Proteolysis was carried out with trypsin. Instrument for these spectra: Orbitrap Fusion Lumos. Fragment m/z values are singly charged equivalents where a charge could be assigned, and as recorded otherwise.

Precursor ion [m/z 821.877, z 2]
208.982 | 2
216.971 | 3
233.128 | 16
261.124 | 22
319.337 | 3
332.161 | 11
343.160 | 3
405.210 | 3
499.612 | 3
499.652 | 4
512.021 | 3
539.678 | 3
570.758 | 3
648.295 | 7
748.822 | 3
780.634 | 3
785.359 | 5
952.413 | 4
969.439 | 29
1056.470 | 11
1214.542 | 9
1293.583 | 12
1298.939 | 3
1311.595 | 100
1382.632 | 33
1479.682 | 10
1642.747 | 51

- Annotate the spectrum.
  a2 233.128
b2 261.124
b3 332.161
int PGTS 343.160
y4 405.210
y6 648.295
b15²⁺ 748.822
y7 785.359
y9-NH3 952.413
y9 969.439
y10 1056.470
y12 1214.542
y13-H2O 1293.583
y13 1311.595
y14 1382.632
y15 1479.682
precursor 1642.747

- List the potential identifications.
  YPAPGTSPSHNEGNSK
Confidence: very high